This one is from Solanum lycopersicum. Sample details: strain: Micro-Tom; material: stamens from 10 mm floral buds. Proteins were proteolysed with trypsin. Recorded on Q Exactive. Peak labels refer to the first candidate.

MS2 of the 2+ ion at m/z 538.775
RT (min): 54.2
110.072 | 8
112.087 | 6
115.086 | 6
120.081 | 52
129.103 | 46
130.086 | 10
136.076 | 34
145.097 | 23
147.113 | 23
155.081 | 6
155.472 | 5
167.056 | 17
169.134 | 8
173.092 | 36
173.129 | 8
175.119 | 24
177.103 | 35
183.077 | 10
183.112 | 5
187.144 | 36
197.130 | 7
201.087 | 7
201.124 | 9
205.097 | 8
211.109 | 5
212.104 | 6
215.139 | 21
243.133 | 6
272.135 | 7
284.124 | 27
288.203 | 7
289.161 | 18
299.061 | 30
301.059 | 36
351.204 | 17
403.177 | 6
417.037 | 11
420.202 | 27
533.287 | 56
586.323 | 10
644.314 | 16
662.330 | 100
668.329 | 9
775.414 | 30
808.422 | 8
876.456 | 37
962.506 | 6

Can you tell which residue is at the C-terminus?
Residue: arginine (R).

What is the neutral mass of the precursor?
M = (m/z − 1.00728) × 2 = 1075.535 Da.

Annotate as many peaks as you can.
Imm-R-NH3 = 112.09; a2 = 173.09; y1 = 175.12; b2-H2O = 183.08; int. TL-CO = 187.14; int. TL-H2O = 197.13; b2 = 201.09; int. TL = 215.14; int. LE = 243.13; y2-NH3 = 272.14; b3-H2O = 284.12; y2 = 289.16; y3-NH3 = 403.18; y3 = 420.20; y4 = 533.29; y5-H2O = 644.31; y5 = 662.33; y6 = 775.41; y7 = 876.46

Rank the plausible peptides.
EATLELMNR
Match probability: 99%